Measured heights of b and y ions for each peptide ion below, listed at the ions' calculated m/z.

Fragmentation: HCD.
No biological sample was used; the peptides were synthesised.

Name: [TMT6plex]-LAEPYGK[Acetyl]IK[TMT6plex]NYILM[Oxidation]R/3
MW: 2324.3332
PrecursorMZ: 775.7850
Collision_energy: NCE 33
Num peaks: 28
175.119 490 y1
322.154 50 y2
343.254 589 b1
414.291 320 b2
435.238 70 y3
515.792 60 b7++
543.334 999 b3
548.323 30 y4
572.334 20 b8++
591.847 60 y7++
648.389 70 y8++
711.386 30 y5
733.442 50 y9++
750.963 400 b9++
761.952 100 y10++
803.450 90 b5
807.985 220 b10++
825.429 60 y6
889.516 310 b11++
892.010 470 y12++
946.058 350 b12++
956.532 120 y13++
992.050 230 y14++
1002.600 240 b13++
1030.577 90 b7
1076.118 130 b14++
1143.661 30 b8
1182.687 30 y7

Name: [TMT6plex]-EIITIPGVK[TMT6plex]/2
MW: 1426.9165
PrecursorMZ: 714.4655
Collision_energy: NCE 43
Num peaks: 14
359.213 629 b1
376.276 260 y1
472.297 549 b2
475.344 60 y2
532.366 80 y3
585.381 340 b3
629.418 999 y4
686.429 440 b4
742.502 70 y5
799.513 110 b5
843.550 50 y6
953.587 20 b7
956.634 40 y7
1069.718 10 y8

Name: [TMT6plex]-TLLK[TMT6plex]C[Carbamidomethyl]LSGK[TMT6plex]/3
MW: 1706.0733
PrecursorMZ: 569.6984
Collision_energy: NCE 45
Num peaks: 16
331.218 879 b1
376.276 679 y1
433.297 549 y2
444.302 999 b2
457.826 190 b4++
520.329 879 y3
537.841 170 b5++
557.386 509 b3
575.855 90 y6++
594.383 70 b6++
632.397 220 y7++
633.413 390 y4
688.939 90 y8++
793.444 759 y5
1074.675 90 b5
1150.702 90 y6

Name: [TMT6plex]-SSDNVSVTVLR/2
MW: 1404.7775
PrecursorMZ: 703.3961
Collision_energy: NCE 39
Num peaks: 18
175.119 999 y1
288.203 130 y2
317.202 220 b1
387.271 70 y3
404.234 80 b2
488.319 90 y4
519.261 559 b3
587.388 50 y5
633.304 519 b4
674.420 120 y6
732.373 350 b5
773.488 70 y7
819.405 360 b6
887.531 380 y8
918.473 130 b7
1019.521 130 b8
1089.590 90 y10
1118.589 40 b9

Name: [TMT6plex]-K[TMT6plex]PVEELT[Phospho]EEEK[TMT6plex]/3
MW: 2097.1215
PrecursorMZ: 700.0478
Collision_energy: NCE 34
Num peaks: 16
294.218 340 b1++
342.744 40 b2++
376.276 549 y1
392.278 170 b3++
456.800 390 b4++
505.318 350 y2
521.321 999 b5++
577.863 450 b6++
587.428 290 b1
634.361 360 y3
763.404 340 y4
783.549 30 b3
797.412 40 b9++
912.592 90 b4
1041.635 90 b5
1154.719 60 b6

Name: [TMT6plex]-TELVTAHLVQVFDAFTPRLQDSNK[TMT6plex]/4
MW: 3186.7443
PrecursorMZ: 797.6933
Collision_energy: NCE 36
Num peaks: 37
376.276 50 y1
460.260 50 b2
490.319 10 y2
491.282 999 b7++
547.824 589 b8++
573.345 90 b3
577.351 220 y3
593.841 80 y8++
597.358 290 b9++
644.365 50 y9++
661.388 320 b10++
672.413 130 b4
692.378 40 y4
710.922 100 b11++
717.899 70 y10++
753.417 490 y11++
773.461 200 b5
784.456 20 b12++
810.931 200 y12++
820.436 30 y5
839.453 10 y20+++
841.969 40 b13++
844.498 739 b6
877.488 20 b14++
884.465 579 y13++
933.999 370 y14++
981.557 90 b7
998.029 539 y15++
1047.563 609 y16++
1094.641 30 b8
1104.105 210 y17++
1172.634 30 y18++
1186.674 30 y8
1193.709 10 b9
1258.677 10 y20++
1349.724 10 b22++
1505.827 10 y11

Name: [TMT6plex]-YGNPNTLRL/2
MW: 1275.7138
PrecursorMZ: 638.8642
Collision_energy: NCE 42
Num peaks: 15
132.102 12 y1
288.203 131 y2
393.234 202 b1
401.287 71 y3
450.255 190 b2
502.335 48 y4
564.298 999 b3
573.317 71 b8++
616.378 24 y5
661.351 71 b4
713.430 155 y6
775.394 238 b5
827.473 36 y7
876.441 119 b6
884.495 155 y8

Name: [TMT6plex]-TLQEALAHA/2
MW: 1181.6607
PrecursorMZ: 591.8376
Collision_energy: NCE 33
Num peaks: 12
227.114 999 y2
298.151 260 y3
331.218 50 b1
411.235 50 y4
444.302 60 b2
482.272 40 y5
547.314 270 b8++
572.361 70 b3
701.403 190 b4
772.440 440 b5
885.524 430 b6
956.561 769 b7